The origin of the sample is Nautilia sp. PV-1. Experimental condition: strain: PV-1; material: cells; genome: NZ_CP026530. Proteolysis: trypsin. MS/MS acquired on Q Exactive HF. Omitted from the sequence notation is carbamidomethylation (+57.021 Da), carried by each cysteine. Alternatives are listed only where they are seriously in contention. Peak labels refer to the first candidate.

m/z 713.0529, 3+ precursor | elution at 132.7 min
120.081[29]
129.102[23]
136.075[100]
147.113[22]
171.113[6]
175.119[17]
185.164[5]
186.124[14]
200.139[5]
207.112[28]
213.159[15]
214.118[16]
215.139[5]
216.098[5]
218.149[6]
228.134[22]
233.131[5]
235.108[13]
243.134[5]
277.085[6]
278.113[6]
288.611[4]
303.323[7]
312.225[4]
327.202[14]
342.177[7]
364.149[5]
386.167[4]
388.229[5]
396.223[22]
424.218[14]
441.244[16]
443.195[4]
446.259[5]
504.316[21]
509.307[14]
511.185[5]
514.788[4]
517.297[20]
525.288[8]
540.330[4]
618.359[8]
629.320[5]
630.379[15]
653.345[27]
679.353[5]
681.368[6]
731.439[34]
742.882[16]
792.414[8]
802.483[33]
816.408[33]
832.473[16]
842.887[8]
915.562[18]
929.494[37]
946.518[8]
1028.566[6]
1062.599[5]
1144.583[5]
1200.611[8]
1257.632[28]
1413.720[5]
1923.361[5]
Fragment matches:
m/z 175.119: y1
m/z 388.229: y3
m/z 525.288: y4
m/z 653.345: y6
m/z 816.408: y7
m/z 929.494: y8
m/z 1028.566: y9
m/z 514.788: y9^2+
m/z 1200.611: y11
m/z 1257.632: y12
m/z 629.320: y12^2+
m/z 1413.720: y14
m/z 742.882: y15^2+
m/z 792.414: y16^2+
m/z 228.134: b3
m/z 342.177: b4
m/z 441.244: b5
m/z 946.518: y19-18^2+
m/z 424.218: b5-17
m/z 200.139: a3
m/z 171.113: internal GL
m/z 185.164: internal VI-28
m/z 186.124: internal NV-28
m/z 213.159: internal VI
m/z 214.118: internal NV
m/z 327.202: internal LNV
m/z 136.075: Y immonium
Suggested sequence: GGLNVIVAGVGGDVIYGAHNVR, probability 0.99
Mods: none | Elemental formula: C94H153N29O28 | Intensity explained: 51% | Cleavages seen: 15 of 21 | Protein: DJ-1 (NAMH_0568, B9L8M6) | Protein positions: 28-49 | Neutral mass: 2136.137 Da | Order not shown by the fragments: G1-L3, G9-V10, G12-D13, G17-A18, N20-V21